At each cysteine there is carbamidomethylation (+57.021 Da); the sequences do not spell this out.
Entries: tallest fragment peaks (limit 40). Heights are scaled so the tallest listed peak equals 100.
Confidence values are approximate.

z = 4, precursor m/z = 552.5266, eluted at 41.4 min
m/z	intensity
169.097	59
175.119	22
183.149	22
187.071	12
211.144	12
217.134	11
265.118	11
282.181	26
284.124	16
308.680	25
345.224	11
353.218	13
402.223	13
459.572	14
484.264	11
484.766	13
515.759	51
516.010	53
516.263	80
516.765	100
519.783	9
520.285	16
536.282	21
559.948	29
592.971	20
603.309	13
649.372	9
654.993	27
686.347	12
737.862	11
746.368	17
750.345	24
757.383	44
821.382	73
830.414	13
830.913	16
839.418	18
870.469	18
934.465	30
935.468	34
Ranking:
1) FPGEVSVDGDAFRVN(+0.98)GDRIR (0.70)
Observed mass: 2206.077 Da
Annotated peaks:
175.119,y1+
217.134,a2+
284.124,internal-PGE
308.680,y5++
402.223,y10+++
459.572,y12+++
515.759,y19++++
516.010,y19++++ isotope
516.263,y19++++ 2nd isotope
559.948,y15+++
592.971,y16+++
654.993,y18+++
737.862,y13-NH3++
746.368,y13++
830.414,y15-H2O++
830.913,y15-NH3++
839.418,y15++

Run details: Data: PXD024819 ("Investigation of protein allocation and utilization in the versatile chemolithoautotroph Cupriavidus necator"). The sample analysed here came from Cupriavidus necator H16. Experimental condition: strain: H16 (DSM 428); genome: GCA_000009285.2; material: whole cells; setting: chemostat steady state; medium: minimal medium, ammonium limitation (fructose carbon source); dilution rate: 0.20 per hour. The proteins underwent trypsin digestion. Acquisition: HCD on Q Exactive HF.